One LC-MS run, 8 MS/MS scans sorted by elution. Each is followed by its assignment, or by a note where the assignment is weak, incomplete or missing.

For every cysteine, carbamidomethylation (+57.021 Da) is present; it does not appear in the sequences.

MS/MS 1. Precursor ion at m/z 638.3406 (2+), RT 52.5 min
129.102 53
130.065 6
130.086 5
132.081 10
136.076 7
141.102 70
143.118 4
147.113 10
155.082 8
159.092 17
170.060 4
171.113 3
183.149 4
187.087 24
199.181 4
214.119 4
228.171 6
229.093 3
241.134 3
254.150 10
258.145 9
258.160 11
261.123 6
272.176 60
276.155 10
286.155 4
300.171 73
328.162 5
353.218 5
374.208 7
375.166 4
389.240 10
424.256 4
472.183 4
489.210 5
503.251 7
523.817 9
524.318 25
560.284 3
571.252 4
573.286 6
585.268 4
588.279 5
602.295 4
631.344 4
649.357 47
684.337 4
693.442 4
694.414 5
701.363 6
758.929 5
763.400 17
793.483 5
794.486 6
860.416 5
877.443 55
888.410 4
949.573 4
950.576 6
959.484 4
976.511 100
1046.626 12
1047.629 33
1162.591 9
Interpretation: LWVNNPYIEK
Posterior probability: 99%
Not ruled out: n/a
PTMs: none
Chemical formula: C61H90N14O16
Stretches of unproven order: P6-Y7
Identified fragments:
129.102 53 y1-H2O
130.065 6 unassigned
130.086 5 y1-NH3
132.081 10 unassigned
136.076 7 imm Y
141.102 70 unassigned
143.118 4 unassigned
147.113 10 y1
155.082 8 unassigned
159.092 17 imm W
170.060 4 unassigned
171.113 3 unassigned
183.149 4 unassigned
187.087 24 unassigned
199.181 4 unassigned
214.119 4 VN internal
228.171 6 unassigned
229.093 3 NN internal
241.134 3 unassigned
254.150 10 unassigned
258.145 9 y2-H2O
258.160 11 WV-CO internal
261.123 6 PY internal
272.176 60 a2
276.155 10 y2
286.155 4 WV internal
300.171 73 b2
328.162 5 VNN internal
353.218 5 unassigned
374.208 7 PYI internal
375.166 4 NPY internal
389.240 10 y3
424.256 4 unassigned
472.183 4 unassigned
489.210 5 NNPY internal
503.251 7 PYIE internal
523.817 9 unassigned
524.318 25 unassigned
560.284 3 unassigned
571.252 4 unassigned
573.286 6 y9-NH3^2
585.268 4 unassigned
588.279 5 unassigned
602.295 4 unassigned
631.344 4 y5-H2O
649.357 47 y5
684.337 4 unassigned
693.442 4 unassigned
694.414 5 unassigned
701.363 6 unassigned
758.929 5 unassigned
763.400 17 y6
793.483 5 unassigned
794.486 6 unassigned
860.416 5 y7-NH3
877.443 55 y7
888.410 4 unassigned
949.573 4 unassigned
950.576 6 unassigned
959.484 4 y8-NH3
976.511 100 y8
1046.626 12 unassigned
1047.629 33 unassigned
1162.591 9 y9
Probably co-isolated: KVPGVVAVLTYK [z=2] - 228.171 b2; 694.414 y6; 793.483 y7; 949.573 y9; 1046.626 y10

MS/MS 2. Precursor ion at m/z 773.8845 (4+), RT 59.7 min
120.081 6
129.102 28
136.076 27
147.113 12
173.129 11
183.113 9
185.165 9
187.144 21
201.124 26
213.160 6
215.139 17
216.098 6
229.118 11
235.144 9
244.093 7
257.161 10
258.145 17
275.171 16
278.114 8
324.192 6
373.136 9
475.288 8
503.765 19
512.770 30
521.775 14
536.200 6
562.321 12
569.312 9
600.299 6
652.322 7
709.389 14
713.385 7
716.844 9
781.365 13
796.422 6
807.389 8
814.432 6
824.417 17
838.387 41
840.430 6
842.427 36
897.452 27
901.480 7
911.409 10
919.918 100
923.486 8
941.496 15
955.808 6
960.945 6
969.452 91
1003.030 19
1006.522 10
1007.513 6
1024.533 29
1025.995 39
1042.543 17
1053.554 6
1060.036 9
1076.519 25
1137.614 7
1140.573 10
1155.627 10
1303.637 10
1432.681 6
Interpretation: EVLKEENVTIVYNEEYDKGMFSSIQK
Posterior probability: 99%
Not ruled out: n/a
PTMs: none
Chemical formula: C137H214N32O47S
Stretches of unproven order: E1-V2, L3-N7, D17-K18, S23-I24
Identified fragments:
120.081 6 imm F
129.102 28 y1-H2O
136.076 27 imm Y
147.113 12 y1
173.129 11 unassigned
183.113 9 unassigned
185.165 9 VL-CO internal
187.144 21 TI-CO internal
201.124 26 a2
213.160 6 VL internal
215.139 17 TI internal
216.098 6 EN-CO internal
229.118 11 b2
235.144 9 unassigned
244.093 7 EN internal
257.161 10 y2-H2O
258.145 17 y2-NH3
275.171 16 y2
278.114 8 YN internal
324.192 6 b3-H2O
373.136 9 EEN internal
475.288 8 y4
503.765 19 unassigned
512.770 30 b9-H2O^2
521.775 14 b9^2
536.200 6 YNEE internal
562.321 12 y5
569.312 9 b10-H2O^2
600.299 6 unassigned
652.322 7 y11^2
709.389 14 y6
713.385 7 unassigned
716.844 9 y12^2
781.365 13 y13^2
796.422 6 unassigned
807.389 8 unassigned
814.432 6 a7
824.417 17 b7-H2O
838.387 41 y14^2
840.430 6 y7
842.427 36 b7
897.452 27 y8
901.480 7 unassigned
911.409 10 y15-NH3^2
919.918 100 y15^2
923.486 8 b8-H2O
941.496 15 b8
955.808 6 unassigned
960.945 6 y16-NH3^2
969.452 91 y16^2
1003.030 19 unassigned
1006.522 10 unassigned
1007.513 6 unassigned
1024.533 29 b9-H2O
1025.995 39 y17^2
1042.543 17 b9
1053.554 6 unassigned
1060.036 9 unassigned
1076.519 25 y18^2
1137.614 7 b10-H2O
1140.573 10 y10
1155.627 10 b10
1303.637 10 y11
1432.681 6 y12

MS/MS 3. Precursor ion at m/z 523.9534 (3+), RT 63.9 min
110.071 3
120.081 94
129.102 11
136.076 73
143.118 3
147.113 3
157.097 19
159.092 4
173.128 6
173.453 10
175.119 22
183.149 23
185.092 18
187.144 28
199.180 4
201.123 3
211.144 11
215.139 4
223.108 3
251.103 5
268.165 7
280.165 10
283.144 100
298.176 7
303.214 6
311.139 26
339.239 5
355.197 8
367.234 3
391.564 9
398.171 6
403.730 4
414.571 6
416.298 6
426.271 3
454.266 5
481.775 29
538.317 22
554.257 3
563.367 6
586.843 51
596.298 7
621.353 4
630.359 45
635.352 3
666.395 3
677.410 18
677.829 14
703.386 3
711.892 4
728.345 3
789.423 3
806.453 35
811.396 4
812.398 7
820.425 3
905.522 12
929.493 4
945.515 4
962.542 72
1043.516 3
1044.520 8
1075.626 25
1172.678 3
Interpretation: FYSPLGVENFLKR
Posterior probability: 99%
Not ruled out: n/a
PTMs: none
Chemical formula: C75H112N18O19
Stretches of unproven order: none
Identified fragments:
110.071 3 unassigned
120.081 94 imm F
129.102 11 GV-CO internal
136.076 73 imm Y
143.118 3 unassigned
147.113 3 unassigned
157.097 19 GV internal
159.092 4 unassigned
173.128 6 unassigned
173.453 10 unassigned
175.119 22 y1
183.149 23 PL-CO internal
185.092 18 SP internal
187.144 28 unassigned
199.180 4 unassigned
201.123 3 unassigned
211.144 11 PL internal
215.139 4 unassigned
223.108 3 YS-CO internal
251.103 5 YS internal
268.165 7 PLG internal
280.165 10 SPL-H2O internal
283.144 100 a2
298.176 7 SPL internal
303.214 6 y2
311.139 26 b2
339.239 5 unassigned
355.197 8 SPLG internal
367.234 3 PLGV internal
391.564 9 y10^3
398.171 6 b3
403.730 4 y6^2
414.571 6 unassigned
416.298 6 y3
426.271 3 unassigned
454.266 5 unassigned
481.775 29 y8^2
538.317 22 y9^2
554.257 3 unassigned
563.367 6 y4
586.843 51 y10^2
596.298 7 unassigned
621.353 4 y11-H2O^2
630.359 45 y11^2
635.352 3 unassigned
666.395 3 unassigned
677.410 18 y5
677.829 14 unassigned
703.386 3 unassigned
711.892 4 y12^2
728.345 3 unassigned
789.423 3 y6-NH3
806.453 35 y6
811.396 4 unassigned
812.398 7 unassigned
820.425 3 unassigned
905.522 12 y7
929.493 4 unassigned
945.515 4 y8-NH3
962.542 72 y8
1043.516 3 unassigned
1044.520 8 unassigned
1075.626 25 y9
1172.678 3 y10

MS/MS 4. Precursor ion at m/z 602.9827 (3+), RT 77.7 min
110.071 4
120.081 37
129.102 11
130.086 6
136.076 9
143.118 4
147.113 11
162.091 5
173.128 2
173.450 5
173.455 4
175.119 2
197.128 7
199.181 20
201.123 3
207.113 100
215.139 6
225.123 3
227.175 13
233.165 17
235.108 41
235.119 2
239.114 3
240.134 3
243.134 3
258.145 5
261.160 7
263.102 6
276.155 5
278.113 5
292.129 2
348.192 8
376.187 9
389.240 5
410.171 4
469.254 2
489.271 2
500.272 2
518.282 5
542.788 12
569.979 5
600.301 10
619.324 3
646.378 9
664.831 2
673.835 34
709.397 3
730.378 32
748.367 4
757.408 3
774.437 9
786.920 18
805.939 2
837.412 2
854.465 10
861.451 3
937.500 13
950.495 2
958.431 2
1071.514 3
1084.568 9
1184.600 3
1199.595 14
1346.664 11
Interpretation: SFILFDFYQKELEK
Posterior probability: 99%
Not ruled out: n/a
PTMs: none
Chemical formula: C88H127N17O24
Stretches of unproven order: S1-F2
Identified fragments:
110.071 4 unassigned
120.081 37 imm F
129.102 11 y1-H2O
130.086 6 y1-NH3
136.076 9 imm Y
143.118 4 unassigned
147.113 11 y1
162.091 5 unassigned
173.128 2 unassigned
173.450 5 unassigned
173.455 4 unassigned
175.119 2 unassigned
197.128 7 unassigned
199.181 20 IL-CO internal
201.123 3 unassigned
207.113 100 a2
215.139 6 unassigned
225.123 3 unassigned
227.175 13 IL internal
233.165 17 FI-CO internal
235.108 41 b2
235.119 2 unassigned
239.114 3 unassigned
240.134 3 unassigned
243.134 3 unassigned
258.145 5 y2-H2O
261.160 7 FI internal
263.102 6 FD internal
276.155 5 y2
278.113 5 unassigned
292.129 2 YQ internal
348.192 8 b3
376.187 9 LFD internal
389.240 5 y3
410.171 4 FDF internal
469.254 2 y7^2
489.271 2 ILFD internal
500.272 2 y4-H2O
518.282 5 y4
542.788 12 y8^2
569.979 5 unassigned
600.301 10 y9^2
619.324 3 unassigned
646.378 9 y5
664.831 2 y10-H2O^2
673.835 34 y10^2
709.397 3 unassigned
730.378 32 y11^2
748.367 4 unassigned
757.408 3 y6-NH3
774.437 9 y6
786.920 18 y12^2
805.939 2 unassigned
837.412 2 unassigned
854.465 10 unassigned
861.451 3 unassigned
937.500 13 y7
950.495 2 unassigned
958.431 2 unassigned
1071.514 3 unassigned
1084.568 9 y8
1184.600 3 unassigned
1199.595 14 y9
1346.664 11 y10
Probably co-isolated: ELGITHVEAELLPHQKVEKLEEIMAR [z=5] - 175.119 y1; 243.134 b2; 619.324 y5; 748.367 y6; 861.451 y7; 950.495 b9

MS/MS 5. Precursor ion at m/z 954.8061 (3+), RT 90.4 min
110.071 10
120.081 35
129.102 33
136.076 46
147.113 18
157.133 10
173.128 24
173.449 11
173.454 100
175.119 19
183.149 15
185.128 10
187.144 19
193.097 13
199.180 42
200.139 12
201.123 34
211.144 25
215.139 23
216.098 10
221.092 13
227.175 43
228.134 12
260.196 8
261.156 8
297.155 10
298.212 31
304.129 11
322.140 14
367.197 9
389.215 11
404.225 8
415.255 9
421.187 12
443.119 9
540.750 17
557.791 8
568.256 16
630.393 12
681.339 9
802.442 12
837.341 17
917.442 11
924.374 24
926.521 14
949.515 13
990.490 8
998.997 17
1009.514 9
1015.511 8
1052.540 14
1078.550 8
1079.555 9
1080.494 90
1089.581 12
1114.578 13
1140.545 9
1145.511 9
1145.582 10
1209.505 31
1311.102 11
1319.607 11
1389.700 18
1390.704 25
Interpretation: SLVDTNATVNVIVQSIGDISGEM[Oxidation]NGNAK
Posterior probability: 60%
Not ruled out: n/a
Identified fragments:
110.071 10 unassigned
120.081 35 unassigned
129.102 33 y1-H2O
136.076 46 unassigned
147.113 18 y1
157.133 10 unassigned
173.128 24 a2
173.449 11 unassigned
173.454 100 unassigned
175.119 19 unassigned
183.149 15 unassigned
185.128 10 unassigned
187.144 19 unassigned
193.097 13 unassigned
199.180 42 unassigned
200.139 12 y2-H2O
201.123 34 b2
211.144 25 unassigned
215.139 23 unassigned
216.098 10 unassigned
221.092 13 unassigned
227.175 43 unassigned
228.134 12 unassigned
260.196 8 unassigned
261.156 8 unassigned
297.155 10 unassigned
298.212 31 unassigned
304.129 11 unassigned
322.140 14 unassigned
367.197 9 unassigned
389.215 11 y4
404.225 8 unassigned
415.255 9 unassigned
421.187 12 unassigned
443.119 9 unassigned
540.750 17 unassigned
557.791 8 unassigned
568.256 16 unassigned
630.393 12 unassigned
681.339 9 unassigned
802.442 12 unassigned
837.341 17 unassigned
917.442 11 unassigned
924.374 24 unassigned
926.521 14 unassigned
949.515 13 unassigned
990.490 8 unassigned
998.997 17 unassigned
1009.514 9 unassigned
1015.511 8 b10
1052.540 14 unassigned
1078.550 8 unassigned
1079.555 9 unassigned
1080.494 90 unassigned
1089.581 12 unassigned
1114.578 13 b11
1140.545 9 unassigned
1145.511 9 unassigned
1145.582 10 unassigned
1209.505 31 unassigned
1311.102 11 unassigned
1319.607 11 unassigned
1389.700 18 unassigned
1390.704 25 unassigned

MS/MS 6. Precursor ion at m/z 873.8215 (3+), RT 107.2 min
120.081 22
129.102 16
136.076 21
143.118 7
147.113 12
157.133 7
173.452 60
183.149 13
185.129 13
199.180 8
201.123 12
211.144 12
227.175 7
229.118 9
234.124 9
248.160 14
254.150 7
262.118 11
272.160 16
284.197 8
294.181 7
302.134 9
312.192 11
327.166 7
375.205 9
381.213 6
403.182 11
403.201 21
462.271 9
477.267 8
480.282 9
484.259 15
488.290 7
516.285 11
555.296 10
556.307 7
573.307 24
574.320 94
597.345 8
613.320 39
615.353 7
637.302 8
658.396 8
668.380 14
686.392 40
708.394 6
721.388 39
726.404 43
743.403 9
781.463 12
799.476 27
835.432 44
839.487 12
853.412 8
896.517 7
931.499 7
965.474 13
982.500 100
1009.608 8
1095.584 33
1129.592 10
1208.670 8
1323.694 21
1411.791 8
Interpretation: IASMLGILPITSVDLIFNFPTQTK
Posterior probability: 99%
Not ruled out: n/a
PTMs: none
Chemical formula: C122H199N27O34S
Stretches of unproven order: I1-A2, P9-I10, T11-V13, T21-Q22
Identified fragments:
120.081 22 imm F
129.102 16 y1-H2O
136.076 21 unassigned
143.118 7 unassigned
147.113 12 y1
157.133 7 a2
173.452 60 unassigned
183.149 13 LP-CO internal
185.129 13 b2
199.180 8 IL-CO internal
201.123 12 DL-CO internal
211.144 12 LP internal
227.175 7 IL internal
229.118 9 DL internal
234.124 9 FN-CO internal
248.160 14 y2
254.150 7 b3-H2O
262.118 11 FN internal
272.160 16 b3
284.197 8 LGI internal
294.181 7 PIT-H2O internal
302.134 9 SVD internal
312.192 11 PIT internal
327.166 7 PTQ internal
375.205 9 a4
381.213 6 unassigned
403.182 11 TSVD internal
403.201 21 b4
462.271 9 unassigned
477.267 8 y4
480.282 9 unassigned
484.259 15 unassigned
488.290 7 a5
516.285 11 b5
555.296 10 b6-H2O
556.307 7 y5-H2O
573.307 24 b6
574.320 94 y5
597.345 8 unassigned
613.320 39 PITSVD internal
615.353 7 unassigned
637.302 8 unassigned
658.396 8 a7
668.380 14 b7-H2O
686.392 40 b7
708.394 6 unassigned
721.388 39 y6
726.404 43 unassigned
743.403 9 unassigned
781.463 12 b8-H2O
799.476 27 b8
835.432 44 y7
839.487 12 unassigned
853.412 8 unassigned
896.517 7 unassigned
931.499 7 unassigned
965.474 13 y8-NH3
982.500 100 y8
1009.608 8 b10
1095.584 33 y9
1129.592 10 unassigned
1208.670 8 y10
1323.694 21 y11
1411.791 8 b14

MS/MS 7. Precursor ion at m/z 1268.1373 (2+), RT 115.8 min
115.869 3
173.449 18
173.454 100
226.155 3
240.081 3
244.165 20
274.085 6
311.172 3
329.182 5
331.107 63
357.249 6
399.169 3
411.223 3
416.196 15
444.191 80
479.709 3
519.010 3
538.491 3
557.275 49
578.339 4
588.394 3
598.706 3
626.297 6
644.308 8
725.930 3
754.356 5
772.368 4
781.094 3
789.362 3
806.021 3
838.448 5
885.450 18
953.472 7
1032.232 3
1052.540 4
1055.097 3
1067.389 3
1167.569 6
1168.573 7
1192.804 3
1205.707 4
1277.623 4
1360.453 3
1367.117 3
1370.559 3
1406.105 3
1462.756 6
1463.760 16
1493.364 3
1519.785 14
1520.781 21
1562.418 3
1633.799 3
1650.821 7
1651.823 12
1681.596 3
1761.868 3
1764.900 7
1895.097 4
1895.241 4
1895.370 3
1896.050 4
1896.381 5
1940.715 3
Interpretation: [Acetyl]-MNGLISQVMGPVVDVDFNGYLPK
Posterior probability: 90%
Not ruled out: n/a
PTMs: acetylation on the N-terminus
Chemical formula: C114H179N27O34S2
Stretches of unproven order: M1-V8, P11-V13, F17-Y20, P22-K23
Identified fragments:
115.869 3 unassigned
173.449 18 unassigned
173.454 100 unassigned
226.155 3 y2-H2O
240.081 3 unassigned
244.165 20 y2
274.085 6 unassigned
311.172 3 unassigned
329.182 5 unassigned
331.107 63 unassigned
357.249 6 y3
399.169 3 unassigned
411.223 3 unassigned
416.196 15 unassigned
444.191 80 unassigned
479.709 3 unassigned
519.010 3 unassigned
538.491 3 unassigned
557.275 49 unassigned
578.339 4 unassigned
588.394 3 unassigned
598.706 3 unassigned
626.297 6 unassigned
644.308 8 unassigned
725.930 3 unassigned
754.356 5 unassigned
772.368 4 unassigned
781.094 3 unassigned
789.362 3 unassigned
806.021 3 unassigned
838.448 5 y7
885.450 18 b8
953.472 7 y8
1032.232 3 unassigned
1052.540 4 y9
1055.097 3 unassigned
1067.389 3 unassigned
1167.569 6 y10
1168.573 7 y10 13C
1192.804 3 unassigned
1205.707 4 unassigned
1277.623 4 unassigned
1360.453 3 unassigned
1367.117 3 unassigned
1370.559 3 unassigned
1406.105 3 unassigned
1462.756 6 y13
1463.760 16 unassigned
1493.364 3 unassigned
1519.785 14 y14
1520.781 21 y14 13C
1562.418 3 unassigned
1633.799 3 y15-NH3
1650.821 7 y15
1651.823 12 y15 13C
1681.596 3 unassigned
1761.868 3 unassigned
1764.900 7 unassigned
1895.097 4 unassigned
1895.241 4 unassigned
1895.370 3 unassigned
1896.050 4 unassigned
1896.381 5 unassigned
1940.715 3 unassigned

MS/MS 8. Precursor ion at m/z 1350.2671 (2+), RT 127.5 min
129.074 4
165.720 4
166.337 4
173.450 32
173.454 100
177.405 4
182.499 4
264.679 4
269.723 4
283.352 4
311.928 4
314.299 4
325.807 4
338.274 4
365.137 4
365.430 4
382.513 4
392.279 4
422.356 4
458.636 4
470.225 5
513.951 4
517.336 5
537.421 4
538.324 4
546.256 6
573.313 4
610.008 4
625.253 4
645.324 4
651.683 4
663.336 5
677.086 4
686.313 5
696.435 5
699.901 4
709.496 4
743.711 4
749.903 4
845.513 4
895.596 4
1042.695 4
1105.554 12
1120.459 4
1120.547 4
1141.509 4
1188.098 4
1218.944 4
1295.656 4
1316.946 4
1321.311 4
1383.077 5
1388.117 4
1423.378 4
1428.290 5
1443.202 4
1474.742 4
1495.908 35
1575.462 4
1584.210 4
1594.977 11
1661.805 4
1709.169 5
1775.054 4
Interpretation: TIDSFVSAGNLVPLDIVINTIVSAIK
Posterior probability: 60%
Not ruled out: n/a
Identified fragments:
129.074 4 unassigned
165.720 4 unassigned
166.337 4 unassigned
173.450 32 unassigned
173.454 100 unassigned
177.405 4 unassigned
182.499 4 unassigned
264.679 4 unassigned
269.723 4 unassigned
283.352 4 unassigned
311.928 4 unassigned
314.299 4 unassigned
325.807 4 unassigned
338.274 4 unassigned
365.137 4 unassigned
365.430 4 unassigned
382.513 4 unassigned
392.279 4 unassigned
422.356 4 unassigned
458.636 4 unassigned
470.225 5 unassigned
513.951 4 unassigned
517.336 5 y5
537.421 4 unassigned
538.324 4 unassigned
546.256 6 b5-H2O
573.313 4 unassigned
610.008 4 unassigned
625.253 4 unassigned
645.324 4 b6-H2O
651.683 4 unassigned
663.336 5 b6
677.086 4 unassigned
686.313 5 unassigned
696.435 5 unassigned
699.901 4 unassigned
709.496 4 unassigned
743.711 4 unassigned
749.903 4 unassigned
845.513 4 y8
895.596 4 unassigned
1042.695 4 unassigned
1105.554 12 b11
1120.459 4 unassigned
1120.547 4 unassigned
1141.509 4 unassigned
1188.098 4 unassigned
1218.944 4 unassigned
1295.656 4 unassigned
1316.946 4 unassigned
1321.311 4 unassigned
1383.077 5 unassigned
1388.117 4 unassigned
1423.378 4 unassigned
1428.290 5 unassigned
1443.202 4 unassigned
1474.742 4 unassigned
1495.908 35 y14
1575.462 4 unassigned
1584.210 4 unassigned
1594.977 11 y15
1661.805 4 unassigned
1709.169 5 unassigned
1775.054 4 unassigned

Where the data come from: Organisms in this study: Sulfurospirillum multivorans and Sulfurospirillum cavolei NBRC 109482. Recorded for this sample: material: cells; extract: crude extract, short SDS gel cleanup. Cleavage enzyme: trypsin. Acquisition details: instrument Orbitrap Fusion, fragmentation HCD.